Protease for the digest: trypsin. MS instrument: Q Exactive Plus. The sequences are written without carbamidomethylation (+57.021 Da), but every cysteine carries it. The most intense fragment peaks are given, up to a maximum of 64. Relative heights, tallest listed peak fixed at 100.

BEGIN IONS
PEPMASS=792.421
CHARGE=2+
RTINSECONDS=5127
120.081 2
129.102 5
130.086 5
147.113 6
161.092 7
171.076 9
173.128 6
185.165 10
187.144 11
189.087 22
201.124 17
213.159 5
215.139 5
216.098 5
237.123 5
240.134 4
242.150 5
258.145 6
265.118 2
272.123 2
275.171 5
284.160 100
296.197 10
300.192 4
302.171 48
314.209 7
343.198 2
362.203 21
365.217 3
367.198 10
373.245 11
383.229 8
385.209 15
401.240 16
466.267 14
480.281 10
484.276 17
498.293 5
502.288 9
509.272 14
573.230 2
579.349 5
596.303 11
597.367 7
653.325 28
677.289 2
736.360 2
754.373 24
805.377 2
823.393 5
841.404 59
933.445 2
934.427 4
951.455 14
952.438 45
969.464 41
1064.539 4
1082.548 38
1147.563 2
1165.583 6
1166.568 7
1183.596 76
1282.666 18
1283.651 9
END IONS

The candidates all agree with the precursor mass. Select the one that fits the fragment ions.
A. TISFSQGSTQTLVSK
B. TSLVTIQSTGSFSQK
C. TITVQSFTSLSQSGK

(B)
Ion types: b and y; matched: 4 for A, 16 for B and 2 for C.

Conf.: 99%
Assignments: imm(F) = 120.081 | y1-H2O = 129.102 | y1-NH3 = 130.086 | y1 = 147.113 | a2 = 161.092 | b2-H2O = 171.076 | internal-SL-CO = 173.128 | internal-LV-CO = 185.165 | internal-TI-CO = 187.144 | b2 = 189.087 | internal-SL = 201.124 | internal-LV = 213.159 | internal-TI = 215.139 | internal-QS = 216.098 | internal-IQ = 242.150 | y2-NH3 = 258.145 | y2 = 275.171 | b3-H2O = 284.160 | internal-LVT-H2O = 296.197 | internal-SLV = 300.192 | b3 = 302.171 | internal-LVT = 314.209 | internal-TIQ = 343.198 | y3 = 362.203 | a4 = 373.245 | b4-H2O = 383.229 | b4 = 401.240 | b5-H2O = 484.276 | b5 = 502.288 | y4 = 509.272 | y5 = 596.303 | b6-H2O = 597.367 | y6 = 653.325 | y7-H2O = 736.360 | y7 = 754.373 | y8-H2O = 823.393 | y8 = 841.404 | y9-H2O = 951.455 | y9-NH3 = 952.438 | y9 = 969.464 | y10-H2O = 1064.539 | y10 = 1082.548 | y11-H2O = 1165.583 | y11-NH3 = 1166.568 | y11 = 1183.596 | y12 = 1282.666